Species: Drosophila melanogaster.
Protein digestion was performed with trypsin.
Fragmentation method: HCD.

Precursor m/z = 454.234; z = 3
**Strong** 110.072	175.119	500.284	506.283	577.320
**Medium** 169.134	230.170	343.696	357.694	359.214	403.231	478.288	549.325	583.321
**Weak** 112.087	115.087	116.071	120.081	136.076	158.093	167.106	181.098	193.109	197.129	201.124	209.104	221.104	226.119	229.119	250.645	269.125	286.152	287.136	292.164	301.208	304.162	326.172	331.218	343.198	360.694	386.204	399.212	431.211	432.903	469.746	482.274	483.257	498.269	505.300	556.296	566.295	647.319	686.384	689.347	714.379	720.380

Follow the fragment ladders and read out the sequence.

The uncharged mass of the precursor at m/z 454.234 (3+) is 1359.680 Da.

y ions in order from the C-terminus, measured from water plus a proton (19.018):
y1 175.119: +156.101 = R
y2 304.162: +129.043 = E
y3 403.231: +99.069 = V
y4 500.284: +97.053 = P
y5 647.319: +147.035 = M(+15.99)
The gap from the last y ion to the whole peptide (MH+) is 713.37, which corresponds to an unassigned stretch

b-ion ladder, read starting at the N-terminus, from a single proton (1.007):
b1 359.214: +358.207 = E with the terminal +229.16
b2 506.283: +147.069 = F
b3 577.320: +71.037 = A
b4 714.379: +137.059 = H

The peptide (+229.16)-EFAHM(+15.99)PVER is the match, with a theoretical mass of 1359.681 Da.

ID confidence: 0.99
Ions assigned: 175.119 y1; 304.162 y2; 403.231 y3; 500.284 y4; 250.645 y4++; 647.319 y5; 359.214 b1; 506.283 b2; 577.320 b3; 714.379 b4; 357.694 b4++; 431.211 b5++; 158.093 y1-NH3; 286.152 y2-H2O; 287.136 y2-NH3; 386.204 y3-NH3; 482.274 y4-H2O; 483.257 y4-NH3; 583.321 y5-CH4SO; 720.380 y6-CH4SO; 331.218 a1; 478.288 a2; 549.325 a3; 686.384 a4; 432.903 p-CH4SO+++; 169.134 internal PV-CO; 197.129 internal PV; 201.124 internal VE-CO; 209.104 internal AH; 229.119 internal VE; 326.172 internal PVE; 110.072 Imm-H; 112.087 Imm-R-NH3; 120.081 Imm-F; 230.170 intact tag